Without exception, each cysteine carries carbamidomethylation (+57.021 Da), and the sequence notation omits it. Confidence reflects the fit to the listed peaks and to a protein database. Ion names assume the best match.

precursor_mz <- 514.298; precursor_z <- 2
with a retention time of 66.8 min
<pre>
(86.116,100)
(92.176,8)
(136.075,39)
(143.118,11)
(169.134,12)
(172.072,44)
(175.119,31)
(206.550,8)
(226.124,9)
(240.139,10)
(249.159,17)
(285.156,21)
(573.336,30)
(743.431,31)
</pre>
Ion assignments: 175.12 = y1, 573.34 = y5, 172.07 = b2, 285.16 = b3
Top hit: NGIGIGLIDR
Est. probability: 90%
Monoisotopic mass: 1026.5822 Da | Share of listed intensity explained: 34% | Precursor neutral mass: 1026.581 Da | Order taken from the database: N1-G2, G4-I5, G6-D9

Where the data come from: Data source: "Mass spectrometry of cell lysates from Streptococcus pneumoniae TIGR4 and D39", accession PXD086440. The study's record names Streptococcus pneumoniae TIGR4 and Streptococcus pneumoniae D39. For digestion, trypsin was used. The instrument used was Q Exactive HF.